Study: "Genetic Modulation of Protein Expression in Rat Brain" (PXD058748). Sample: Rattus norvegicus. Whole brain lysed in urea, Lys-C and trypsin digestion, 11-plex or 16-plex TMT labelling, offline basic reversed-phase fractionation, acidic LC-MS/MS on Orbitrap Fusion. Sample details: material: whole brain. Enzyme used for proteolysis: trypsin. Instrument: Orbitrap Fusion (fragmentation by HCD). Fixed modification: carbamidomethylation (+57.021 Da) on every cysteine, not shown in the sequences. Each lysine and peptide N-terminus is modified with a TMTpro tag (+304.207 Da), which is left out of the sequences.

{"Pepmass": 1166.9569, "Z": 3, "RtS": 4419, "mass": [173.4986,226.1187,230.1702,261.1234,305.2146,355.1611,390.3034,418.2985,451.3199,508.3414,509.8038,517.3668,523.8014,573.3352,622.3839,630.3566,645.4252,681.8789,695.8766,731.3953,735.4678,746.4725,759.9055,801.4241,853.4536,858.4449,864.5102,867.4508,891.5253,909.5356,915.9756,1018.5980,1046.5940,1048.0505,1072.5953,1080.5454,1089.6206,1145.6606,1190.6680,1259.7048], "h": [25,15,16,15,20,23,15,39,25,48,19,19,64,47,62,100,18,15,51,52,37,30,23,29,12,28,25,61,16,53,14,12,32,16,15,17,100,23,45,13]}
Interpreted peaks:
451.3199,y1 +K
508.3414,y2 +G
622.3839,y3 +N
735.4678,y4 +I
864.5102,y5 +E
1089.6206,y7 +PQ
1190.6680,y8 +T
418.2985,b1 +I
517.3668,b2 +V
645.4252,b3 +Q
746.4725,b4 +T
909.5356,b5 +Y
1046.5940,b6 +H
523.8014,b6^2
1145.6606,b7 +V
573.3352,b7^2
1259.7048,b8 +N
630.3566,b8^2
695.8766,b9^2 +M
731.3953,b10^2 +A
759.9055,b11^2 +G
867.4508,b13^2 +TN
915.9756,b14^2 +P
1072.5953,y7-17
891.5253,b5-18
801.4241,b12-18^2
858.4449,b13-18^2
390.3034,a1
1018.5980,a6
226.1187,internal PQ
261.1234,internal PY
355.1611,internal PQE
305.2146,whole tag
Putative IDs: {"IVQTYHVNMAGTNPYTTITPQEINGK": "secure, 99%"}
Mods: only the fixed ones; Molecular formula: C143[13C]14H250N36[15N]4O47S; Theoretical neutral mass: 3497.8474 Da; Precursor mass error: +0.4 ppm; Share of listed intensity explained: 91%; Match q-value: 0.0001; From protein: Alpha-actinin-1 (Actn1, Q9Z1P2); Species: Rattus norvegicus; Neutral mass: 3497.849 Da; Residues the ladder does not order: T12-N13, Y15-I18, P20-Q21